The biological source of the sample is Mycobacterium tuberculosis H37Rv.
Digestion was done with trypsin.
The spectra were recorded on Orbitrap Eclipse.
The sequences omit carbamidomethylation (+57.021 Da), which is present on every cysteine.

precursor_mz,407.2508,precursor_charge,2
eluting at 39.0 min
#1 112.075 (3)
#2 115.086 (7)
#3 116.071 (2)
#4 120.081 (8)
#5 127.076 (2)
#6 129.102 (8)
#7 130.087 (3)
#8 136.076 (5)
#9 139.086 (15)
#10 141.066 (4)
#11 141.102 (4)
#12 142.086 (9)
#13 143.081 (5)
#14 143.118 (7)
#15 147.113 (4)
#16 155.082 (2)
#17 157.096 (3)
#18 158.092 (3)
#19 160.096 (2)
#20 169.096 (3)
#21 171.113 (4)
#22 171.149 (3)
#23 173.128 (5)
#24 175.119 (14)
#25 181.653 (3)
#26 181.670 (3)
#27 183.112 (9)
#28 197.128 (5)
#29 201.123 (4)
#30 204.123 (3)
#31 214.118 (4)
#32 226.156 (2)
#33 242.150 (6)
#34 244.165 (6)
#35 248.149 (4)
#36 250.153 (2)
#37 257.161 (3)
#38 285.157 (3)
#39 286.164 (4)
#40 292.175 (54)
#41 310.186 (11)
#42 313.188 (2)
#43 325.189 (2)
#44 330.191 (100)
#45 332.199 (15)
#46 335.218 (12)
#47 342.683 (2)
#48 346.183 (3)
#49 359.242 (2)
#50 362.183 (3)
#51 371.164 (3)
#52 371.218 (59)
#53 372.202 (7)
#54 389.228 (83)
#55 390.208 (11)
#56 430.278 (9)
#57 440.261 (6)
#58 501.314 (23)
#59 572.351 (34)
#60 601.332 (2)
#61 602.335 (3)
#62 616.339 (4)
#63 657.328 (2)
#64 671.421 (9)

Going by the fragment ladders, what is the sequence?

The precursor ion at m/z 407.2508 carries charge 2+, so its neutral mass is 812.487 Da.

y series, C-terminal end first, starting from the mass of water plus a proton (19.018):
y1 175.119: +156.101 = R
y3 359.242: +184.123 = a gap consistent with A + L/I
y4 430.278: +71.036 = A
y5 501.314: +71.036 = A
y6 572.351: +71.037 = A
y7 671.421: +99.070 = V
What remains between the final y ion and the whole peptide (MH+)? 142.07 = a gap consistent with A + A

Here is the b series, read from the N-terminus and starting from a proton (1.007):
b2 143.081: +142.074 = a gap consistent with A + A
b3 242.150: +99.069 = V
b4 313.188: +71.038 = A

Together the steps give [142.074]VAAA[184.123]R, with each open stretch written as its mass.

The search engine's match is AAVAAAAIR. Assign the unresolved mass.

142.074 = AA (calculated 142.074)
184.123 = AI (calculated 184.121)
Its calculated mass is 812.487 Da, and the precursor gives 812.487.

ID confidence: 0.99
Fragment matches: a2 (115.086), b2 (143.081), y1-NH3 (158.092), y1 (175.119), b3 (242.150), b4 (313.188), y3 (359.242), y4 (430.278), y5 (501.314), y6 (572.351), y7 (671.421)